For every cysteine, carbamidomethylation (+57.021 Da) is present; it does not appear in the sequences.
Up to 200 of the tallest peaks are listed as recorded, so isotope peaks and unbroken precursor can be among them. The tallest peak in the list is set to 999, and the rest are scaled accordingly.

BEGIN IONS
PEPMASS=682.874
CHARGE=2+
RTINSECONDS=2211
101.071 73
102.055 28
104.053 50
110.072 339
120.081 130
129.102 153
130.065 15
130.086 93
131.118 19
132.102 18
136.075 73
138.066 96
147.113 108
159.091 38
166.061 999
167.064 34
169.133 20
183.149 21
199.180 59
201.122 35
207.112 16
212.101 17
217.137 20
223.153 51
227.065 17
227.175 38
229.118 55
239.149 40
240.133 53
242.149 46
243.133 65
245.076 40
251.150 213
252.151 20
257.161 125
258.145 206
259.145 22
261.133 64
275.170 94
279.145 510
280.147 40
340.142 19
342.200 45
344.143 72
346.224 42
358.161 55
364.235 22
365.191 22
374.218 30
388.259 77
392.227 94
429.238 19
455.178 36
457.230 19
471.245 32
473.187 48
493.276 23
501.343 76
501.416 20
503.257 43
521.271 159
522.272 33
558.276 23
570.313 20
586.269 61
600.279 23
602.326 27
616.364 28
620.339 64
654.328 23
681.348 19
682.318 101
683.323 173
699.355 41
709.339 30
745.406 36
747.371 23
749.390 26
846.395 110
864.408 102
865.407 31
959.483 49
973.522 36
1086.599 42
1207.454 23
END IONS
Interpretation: (fo)-HLLEVEDLLQK
Est. probability: 0.90
Matched intensity: 79% | Residues whose order the peaks leave open: none
Peak annotations:
  147.113 y1
  275.170 y2
  388.259 y3
  501.343 y4
  616.364 y5
  745.406 y6
  973.522 y8
  1086.599 y9
  166.061 b1
  279.145 b2
  392.227 b3
  521.271 b4
  620.339 b5
  749.390 b6
  864.408 b7
  129.102 y1-H2O
  130.086 y1-NH3
  257.161 y2-H2O
  258.145 y2-NH3
  261.133 b2-H2O
  374.218 b3-H2O
  503.257 b4-H2O
  602.326 b5-H2O
  846.395 b7-H2O
  959.483 b8-H2O
  138.066 a1
  251.150 a2
  364.235 a3
  493.276 a4
  199.180 LL-CO internal
  201.122 EV-CO internal
  227.065 ED-H2O internal
  227.175 LL internal
  229.118 EV internal
  242.149 LQ internal
  243.133 LE internal
  245.076 ED internal
  342.200 LEV internal
  344.143 VED internal
  358.161 EVE internal
  457.230 VEDL internal
  471.245 LEVE internal
  473.187 EVED internal
  101.071 imm. Q
  102.055 imm. E
  110.072 imm. H
  167.064 b1 iso1
  252.151 a2 iso1
  259.145 y2-NH3 iso1
  280.147 b2 iso1
  522.272 b4 iso1
  865.407 b7 iso1

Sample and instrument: Proteins were proteolysed with trypsin. MS instrument: Q Exactive HF | fragmentation: HCD.